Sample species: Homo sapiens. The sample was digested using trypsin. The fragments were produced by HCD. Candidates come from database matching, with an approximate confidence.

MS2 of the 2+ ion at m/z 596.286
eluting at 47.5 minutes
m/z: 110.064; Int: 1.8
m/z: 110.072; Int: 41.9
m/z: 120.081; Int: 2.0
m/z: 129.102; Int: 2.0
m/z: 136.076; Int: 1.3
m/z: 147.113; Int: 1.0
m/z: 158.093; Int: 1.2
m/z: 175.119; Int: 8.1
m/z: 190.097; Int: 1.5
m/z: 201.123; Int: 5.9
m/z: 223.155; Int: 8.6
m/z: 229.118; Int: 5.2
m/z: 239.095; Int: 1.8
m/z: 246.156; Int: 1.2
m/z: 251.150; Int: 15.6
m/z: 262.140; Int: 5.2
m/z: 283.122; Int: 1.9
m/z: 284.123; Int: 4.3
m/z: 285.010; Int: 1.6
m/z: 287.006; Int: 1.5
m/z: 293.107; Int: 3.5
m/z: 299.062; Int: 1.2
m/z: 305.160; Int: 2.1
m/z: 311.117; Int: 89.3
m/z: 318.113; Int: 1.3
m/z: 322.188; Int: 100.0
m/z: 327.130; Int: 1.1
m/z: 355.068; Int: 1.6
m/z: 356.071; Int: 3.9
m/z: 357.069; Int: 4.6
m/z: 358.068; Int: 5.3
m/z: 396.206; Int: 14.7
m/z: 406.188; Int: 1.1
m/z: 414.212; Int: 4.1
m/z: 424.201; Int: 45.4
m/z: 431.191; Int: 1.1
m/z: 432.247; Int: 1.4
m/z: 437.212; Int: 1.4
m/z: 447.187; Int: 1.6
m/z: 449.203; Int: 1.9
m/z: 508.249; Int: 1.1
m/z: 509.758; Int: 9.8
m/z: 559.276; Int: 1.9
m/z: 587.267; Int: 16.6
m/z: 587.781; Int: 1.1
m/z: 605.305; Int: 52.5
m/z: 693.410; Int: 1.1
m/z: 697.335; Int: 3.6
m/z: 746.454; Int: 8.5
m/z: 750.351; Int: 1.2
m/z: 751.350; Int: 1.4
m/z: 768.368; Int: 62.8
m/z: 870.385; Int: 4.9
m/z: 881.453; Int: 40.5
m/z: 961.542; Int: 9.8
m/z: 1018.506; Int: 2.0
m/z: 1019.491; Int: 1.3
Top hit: (+42.01)-MHLYPADFR, 99%
Chemical formula: C55H78N14O14S; Intensity explained: 87%; Taxon: Homo sapiens; Precursor neutral mass: 1190.557 Da
Peak labels: y2 (322.188), b2 (311.117), y6 (768.368), y5 (605.305), b3 (424.201), Imm-H (110.072), y7 (881.453), b4 (587.267), internal HL (251.150), a3 (396.206), y8++ (509.758), internal HL-CO (223.155), y1 (175.119), b7 (870.385), internal PAD (284.123), internal HLY (414.212), b2-H2O (293.107), y2-NH3 (305.160), y8 (1018.506), Imm-F (120.081), a2 (283.122), internal YPAD (447.187), y3 (437.212), Imm-Y (136.076), y6-H2O (750.351), y1-NH3 (158.093), y4 (508.249), internal PADF (431.191), b3-H2O (406.188)